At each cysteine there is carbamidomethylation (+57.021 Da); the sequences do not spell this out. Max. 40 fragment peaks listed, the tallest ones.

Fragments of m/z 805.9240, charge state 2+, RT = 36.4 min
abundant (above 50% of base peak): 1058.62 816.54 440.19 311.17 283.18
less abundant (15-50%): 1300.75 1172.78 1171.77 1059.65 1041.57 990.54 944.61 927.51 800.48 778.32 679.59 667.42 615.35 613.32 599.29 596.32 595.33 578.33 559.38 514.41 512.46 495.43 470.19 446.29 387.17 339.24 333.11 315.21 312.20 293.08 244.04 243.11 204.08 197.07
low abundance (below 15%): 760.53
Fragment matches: 204.08 is y2 +GK | 333.11 is y3 +E | 446.29 is y4 +L | 559.38 is y5 +L | 816.54 is y8 +GSI | 944.61 is y9 +Q | 1058.62 is y10 +N | 1171.77 is y11 +I | 1300.75 is y12 +E | 311.17 is b2 +FY | 440.19 is b3 +E | 667.42 is b5 +IN | 315.21 is y3-H2O | 927.51 is y9-NH3 | 1041.57 is y10-NH3 | 293.08 is b2-H2O | 778.32 is b6-NH3 | 283.18 is a2 | 1059.65 is y10 iso1 | 1172.78 is y11 iso1
Proposed sequence: FYEINQGSILLEGK
P(correct): 99%
Chemical formula: C74H115N17O23
Monoisotopic mass: 1609.8352 Da

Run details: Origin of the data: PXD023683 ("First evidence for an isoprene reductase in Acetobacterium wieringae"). Experimental condition: organism: enrichment culture (Acetobacterium wieringae and Comamonas sp.); material: cells; medium: H2/bicarbonate minimal medium; treatment: isoprene; time: 10 days. Enzymatic digestion was performed using trypsin. Spectra from Orbitrap Fusion Lumos, fragmentation method HCD. Fragments were measured at unit resolution, so match them within 0.5 m/z.